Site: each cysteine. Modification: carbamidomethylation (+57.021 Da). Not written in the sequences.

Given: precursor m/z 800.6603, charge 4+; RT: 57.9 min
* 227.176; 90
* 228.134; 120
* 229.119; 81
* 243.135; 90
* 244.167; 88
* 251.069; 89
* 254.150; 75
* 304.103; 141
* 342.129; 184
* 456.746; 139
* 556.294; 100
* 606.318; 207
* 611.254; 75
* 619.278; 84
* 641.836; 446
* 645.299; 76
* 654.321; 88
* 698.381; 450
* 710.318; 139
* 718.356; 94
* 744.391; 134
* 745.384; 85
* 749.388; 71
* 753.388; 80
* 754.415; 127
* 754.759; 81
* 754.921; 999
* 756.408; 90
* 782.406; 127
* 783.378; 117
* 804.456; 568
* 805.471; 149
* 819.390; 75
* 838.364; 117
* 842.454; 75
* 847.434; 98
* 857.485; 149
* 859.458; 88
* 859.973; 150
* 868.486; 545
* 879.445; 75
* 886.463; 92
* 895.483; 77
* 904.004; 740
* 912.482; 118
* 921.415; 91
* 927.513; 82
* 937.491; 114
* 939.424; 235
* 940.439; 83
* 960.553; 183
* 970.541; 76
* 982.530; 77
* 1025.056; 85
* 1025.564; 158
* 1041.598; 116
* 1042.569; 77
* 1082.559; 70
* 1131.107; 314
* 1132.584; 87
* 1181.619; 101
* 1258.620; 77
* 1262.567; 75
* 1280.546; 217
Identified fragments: 556.294 y4; 912.482 y7; 456.746 y7^2; 606.318 y10^2; 641.836 y11^2; 698.381 y12^2; 754.921 y13^2; 804.456 y14^2; 868.486 y15^2; 904.004 y16^2; 960.553 y17^2; 1025.056 y18^2; 1131.107 y20^2; 754.415 y20^3; 1181.619 y21^2; 611.254 b6; 710.318 b7; 939.424 b9; 1280.546 b12; 859.973 y15-NH3^2; 895.483 y16-NH3^2; 921.415 b9-H2O; 227.176 internal-IL; 228.134 internal-VQ; 229.119 internal-LD; 243.135 internal-EI; 342.129 internal-PDE; 1025.564 y18^2 13C
Best hit: GAFSTM[Oxidation]VQTPDEIAQVILAALDAERPHFR
Confidence: almost certain
Mods: oxidation on M6; Theoretical neutral mass: 3198.6132 Da; Error: -0.3 ppm; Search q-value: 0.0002; Stretches of unproven order: G1-M6, P10-D11, A20-D22, A23-R25, P26-R29

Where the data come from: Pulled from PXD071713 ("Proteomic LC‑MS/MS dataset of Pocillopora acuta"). The biological material was derived from Pocillopora acuta. Sample conditions: material: whole larvae (pool of 10); time: stage 4 settler. Digestion of the proteins employed trypsin. Mass spectrometer Q Exactive HF, fragmentation HCD.